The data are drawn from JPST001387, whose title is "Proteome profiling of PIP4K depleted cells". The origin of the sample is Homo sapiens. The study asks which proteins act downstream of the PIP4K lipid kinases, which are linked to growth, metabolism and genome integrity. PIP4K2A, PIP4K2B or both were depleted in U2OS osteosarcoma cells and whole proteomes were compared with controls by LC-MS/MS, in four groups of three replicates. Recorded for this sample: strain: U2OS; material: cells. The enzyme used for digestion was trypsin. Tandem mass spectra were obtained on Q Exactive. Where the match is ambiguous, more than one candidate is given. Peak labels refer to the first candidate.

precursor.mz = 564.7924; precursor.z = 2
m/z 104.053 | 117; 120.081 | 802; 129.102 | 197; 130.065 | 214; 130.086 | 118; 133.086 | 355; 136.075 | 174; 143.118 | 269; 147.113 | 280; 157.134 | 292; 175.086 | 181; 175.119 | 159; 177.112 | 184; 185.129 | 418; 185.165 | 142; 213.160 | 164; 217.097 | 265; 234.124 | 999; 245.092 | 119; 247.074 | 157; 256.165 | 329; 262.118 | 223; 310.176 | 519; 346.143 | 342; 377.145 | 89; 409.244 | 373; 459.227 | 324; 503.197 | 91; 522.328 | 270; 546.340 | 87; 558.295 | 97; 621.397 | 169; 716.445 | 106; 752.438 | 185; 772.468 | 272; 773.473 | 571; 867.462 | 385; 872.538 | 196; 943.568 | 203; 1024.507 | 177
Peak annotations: Imm-M = 104.05, Imm-F = 120.08, y1-H2O = 129.10, y1-NH3 = 130.09, Imm-Y = 136.08, y1 = 147.11, internal VI-CO = 185.17, internal VI = 213.16, a2 = 234.12, b2-NH3 = 245.09, internal DM = 247.07, b2 = 262.12, y2 = 310.18, internal DMV = 346.14, b3 = 377.15, y3 = 409.24, internal DMVI = 459.23, y4 = 522.33, y5 = 621.40, y6 = 752.44, y7 = 867.46
Candidate peptides:
* NFDMVIVYK - very high, 99%
Molecular formula: C53H81N11O14S
Calculated monoisotopic mass: 1127.5685 Da
Error: +1.5 ppm
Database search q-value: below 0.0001
From protein: FACT complex subunit SPT16 (SUPT16H, Q9Y5B9)
Location: 854-862
Protein's organism: Homo sapiens
Observed mass: 1127.570 Da
Residues the ladder does not order: N1-F2